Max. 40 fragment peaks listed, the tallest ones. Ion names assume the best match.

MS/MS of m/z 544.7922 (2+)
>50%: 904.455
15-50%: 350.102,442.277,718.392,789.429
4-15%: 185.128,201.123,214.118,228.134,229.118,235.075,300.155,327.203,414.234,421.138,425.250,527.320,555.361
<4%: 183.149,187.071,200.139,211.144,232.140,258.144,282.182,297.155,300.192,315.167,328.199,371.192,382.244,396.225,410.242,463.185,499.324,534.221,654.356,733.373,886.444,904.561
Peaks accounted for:
232.14	y2 +GR
442.28	y4 +PI
555.36	y5 +I
718.39	y6 +M(+31.99)
789.43	y7 +A
904.46	y8 +D
185.13	b2 +AI
300.16	b3 +D
371.19	b4 +A
534.22	b5 +M(+31.99)
328.20	y3-17
425.25	y4-17
886.44	y8-18
183.15	int IP-28
187.07	int DA
201.12	int ID-28
211.14	int IP
229.12	int ID
235.08	int AM(+31.99)
350.10	int DAM(+31.99)
463.19	int IDAM(+31.99)
Candidates: {"AIDAM(+31.99)IPIGR": 0.90}
Mods: dioxidation on M5; Chemical formula: C46H81N13O15S; Precursor mass error: +0.2 ppm; From protein: ATP synthase subunit alpha (atpA, Q8KAW8); Protein positions: 154-163; Order not fixed by the main ion series: A1-I2, P7-I8, G9-R10

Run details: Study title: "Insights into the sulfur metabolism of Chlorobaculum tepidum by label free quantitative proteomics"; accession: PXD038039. Biological source: Chlorobaculum tepidum TLS. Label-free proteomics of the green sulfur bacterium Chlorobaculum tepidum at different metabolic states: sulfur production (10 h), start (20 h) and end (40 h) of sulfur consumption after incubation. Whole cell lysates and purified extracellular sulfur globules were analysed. Conditions of this sample: material: extracellular sulfur globules; time: 40 hours post incubation. Peptides were produced with trypsin as the protease. Fragmentation used: HCD.